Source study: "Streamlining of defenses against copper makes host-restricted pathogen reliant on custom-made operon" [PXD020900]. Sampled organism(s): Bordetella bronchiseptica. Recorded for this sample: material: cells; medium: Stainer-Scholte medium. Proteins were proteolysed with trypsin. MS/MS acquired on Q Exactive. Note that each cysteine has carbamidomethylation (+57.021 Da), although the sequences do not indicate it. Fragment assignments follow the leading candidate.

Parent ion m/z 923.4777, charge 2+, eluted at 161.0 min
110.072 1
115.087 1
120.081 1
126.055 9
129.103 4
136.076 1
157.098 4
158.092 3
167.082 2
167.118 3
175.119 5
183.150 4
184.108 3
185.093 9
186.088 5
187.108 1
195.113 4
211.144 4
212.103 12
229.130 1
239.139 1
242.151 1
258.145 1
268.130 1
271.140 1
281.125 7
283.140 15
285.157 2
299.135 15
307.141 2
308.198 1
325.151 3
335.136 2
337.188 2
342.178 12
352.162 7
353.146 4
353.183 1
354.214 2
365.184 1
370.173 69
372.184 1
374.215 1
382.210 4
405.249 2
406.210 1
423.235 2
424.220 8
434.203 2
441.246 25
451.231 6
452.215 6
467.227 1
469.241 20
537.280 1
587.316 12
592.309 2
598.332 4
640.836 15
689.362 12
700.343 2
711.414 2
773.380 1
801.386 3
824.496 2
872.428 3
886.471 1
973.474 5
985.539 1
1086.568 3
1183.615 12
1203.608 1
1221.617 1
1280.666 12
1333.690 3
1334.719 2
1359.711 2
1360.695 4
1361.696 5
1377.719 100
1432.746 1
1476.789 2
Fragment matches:
mz,ion
136.076,immonium Y
157.098,a2
158.092,y1-NH3
167.082,b2-H2O
167.118,internal PP-CO
175.119,y1
183.150,internal PL-CO
184.108,internal PN-CO
185.093,b2
186.088,internal NA
195.113,internal PP
211.144,internal PL
212.103,internal PN
271.140,a3
281.125,b3-H2O
283.140,internal PNA
285.157,internal NAV
299.135,b3
308.198,internal PPL
342.178,a4
352.162,b4-H2O
353.146,b4-NH3
370.173,b4
374.215,y3
382.210,internal PNAV
405.249,internal PPPL
441.246,a5
451.231,b5-H2O
452.215,b5-NH3
469.241,b5
537.280,y4
592.309,y10++
640.836,y11++
689.362,y12++
700.343,y5
801.386,y6
872.428,y7
973.474,y8
1086.568,y9
1183.615,y10
1280.666,y11
1359.711,y12-H2O
1360.695,y12-NH3
1361.696,y12-NH3 iso1
1377.719,y12
1476.789,y13
Candidate: SPNAVPPPLTATYYAQR
Estimated confidence: 99%
Alternatives: nothing close
Calculated monoisotopic mass: 1844.9421 Da | Bond coverage: 14 of 16 | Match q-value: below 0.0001 | Source protein: Oxidoreductase, FAD/FMN dependent (L490_1540, A0ABR4R986) | Species: Bordetella bronchiseptica | Measured neutral mass: 1844.941 Da | Order taken from the database: S1-P2, A15-Q16